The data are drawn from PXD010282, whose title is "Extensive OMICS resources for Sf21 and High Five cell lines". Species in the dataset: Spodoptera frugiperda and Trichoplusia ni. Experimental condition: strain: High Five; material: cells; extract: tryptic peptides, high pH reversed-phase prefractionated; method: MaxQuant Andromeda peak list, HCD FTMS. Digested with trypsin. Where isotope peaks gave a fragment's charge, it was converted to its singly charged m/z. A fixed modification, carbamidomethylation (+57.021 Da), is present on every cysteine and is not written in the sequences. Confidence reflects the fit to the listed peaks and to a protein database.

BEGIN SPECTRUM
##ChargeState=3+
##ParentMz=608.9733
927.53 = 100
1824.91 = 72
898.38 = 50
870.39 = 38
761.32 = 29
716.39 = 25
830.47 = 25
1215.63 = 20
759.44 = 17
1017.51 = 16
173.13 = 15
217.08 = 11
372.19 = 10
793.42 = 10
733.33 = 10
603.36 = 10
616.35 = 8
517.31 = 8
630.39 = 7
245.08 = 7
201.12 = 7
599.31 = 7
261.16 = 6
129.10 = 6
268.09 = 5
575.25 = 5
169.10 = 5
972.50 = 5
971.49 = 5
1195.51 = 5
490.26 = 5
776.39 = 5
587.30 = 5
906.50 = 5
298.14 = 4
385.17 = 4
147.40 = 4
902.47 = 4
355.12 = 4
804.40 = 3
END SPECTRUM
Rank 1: RSDESWHPAEIIQTR
Probability: 99%
PTMs: none
Molecular formula: C78H121N25O26
Precursor error: +3.6 ppm
Observed mass: 1823.898 Da
Order taken from the database: R1-S5, I12-R15
Peaks accounted for: y4 517.31, y5 630.39, y6 759.44, y7 830.47, y8 927.53, b5 575.25, b6 761.32, b7 898.38, b10 1195.51, a6 733.33, a7 870.39, p 1824.91, PA internal 169.10, ES internal 217.08, DE internal 245.08